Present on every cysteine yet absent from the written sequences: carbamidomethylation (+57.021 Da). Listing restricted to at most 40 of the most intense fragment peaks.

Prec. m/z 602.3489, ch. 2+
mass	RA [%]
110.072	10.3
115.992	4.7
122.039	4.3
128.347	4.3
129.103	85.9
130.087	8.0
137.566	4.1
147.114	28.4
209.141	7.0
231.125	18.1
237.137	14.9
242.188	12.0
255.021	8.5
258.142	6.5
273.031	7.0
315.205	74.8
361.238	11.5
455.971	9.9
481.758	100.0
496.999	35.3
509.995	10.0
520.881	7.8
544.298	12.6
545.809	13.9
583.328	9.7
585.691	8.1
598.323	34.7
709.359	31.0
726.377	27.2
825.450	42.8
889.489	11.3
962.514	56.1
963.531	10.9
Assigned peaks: 110.07 imm. H, 129.10 y1-H2O, 130.09 y1-NH3, 147.11 y1, 209.14 int(HV-CO), 237.14 int(HV), 242.19 b2, 315.21 y3, 361.24 b3-H2O, 481.76 y9++, 545.81 y10++, 598.32 y6, 709.36 y7-NH3, 726.38 y7, 825.45 y8, 889.49 b8, 962.51 y9
Peptide: LKHVQGPEPAK, probability 0.99
Chemical formula: C54H90N16O15; Theoretical neutral mass: 1202.6772 Da; Mass error: +5.1 ppm; Share of listed intensity explained: 78%; Bond coverage: 7 of 10; From protein: Cingulin (CGN, Q9P2M7); Protein positions: 452-462; Species: Homo sapiens; Observed mass: 1202.683 Da; Stretches of unproven order: G6-E8, P9-A10

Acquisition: Organism(s): Homo sapiens. Peptides were produced with trypsin as the protease. The method of fragmentation was HCD.